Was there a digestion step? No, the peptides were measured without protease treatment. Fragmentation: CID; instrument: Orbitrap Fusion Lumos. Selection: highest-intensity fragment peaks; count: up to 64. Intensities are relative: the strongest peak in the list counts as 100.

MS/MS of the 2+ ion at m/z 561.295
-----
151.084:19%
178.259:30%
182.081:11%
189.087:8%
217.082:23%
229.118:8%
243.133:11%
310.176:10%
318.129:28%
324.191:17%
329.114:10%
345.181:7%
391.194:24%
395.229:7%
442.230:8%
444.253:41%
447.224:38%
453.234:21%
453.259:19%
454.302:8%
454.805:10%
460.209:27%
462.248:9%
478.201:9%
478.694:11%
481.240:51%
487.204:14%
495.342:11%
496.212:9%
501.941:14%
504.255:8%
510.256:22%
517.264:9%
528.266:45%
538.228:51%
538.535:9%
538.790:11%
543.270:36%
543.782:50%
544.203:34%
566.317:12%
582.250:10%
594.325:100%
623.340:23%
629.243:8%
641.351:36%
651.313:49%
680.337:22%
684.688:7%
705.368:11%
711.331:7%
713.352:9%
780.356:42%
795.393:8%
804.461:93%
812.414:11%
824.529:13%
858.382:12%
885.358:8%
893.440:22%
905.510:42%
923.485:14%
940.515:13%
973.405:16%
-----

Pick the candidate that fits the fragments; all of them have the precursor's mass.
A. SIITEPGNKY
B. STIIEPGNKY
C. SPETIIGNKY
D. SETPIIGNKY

D
b and y ions matched to peaks: 6 for A, 7 for B, 8 for C and 13 for D.

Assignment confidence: 99%
Labelled peaks:
y1 182.08
a2 189.09
b2 217.08
y2 310.18
b3 318.13
y8-H2O^2+ 444.25
y8^2+ 453.26
b9-NH3^2+ 462.25
y4 481.24
b5-H2O 510.26
b5 528.27
y5 594.33
b6-H2O 623.34
b6 641.35
b8-NH3 795.39
y7 804.46
b8 812.41
y8 905.51
b9-NH3 923.49
b9 940.52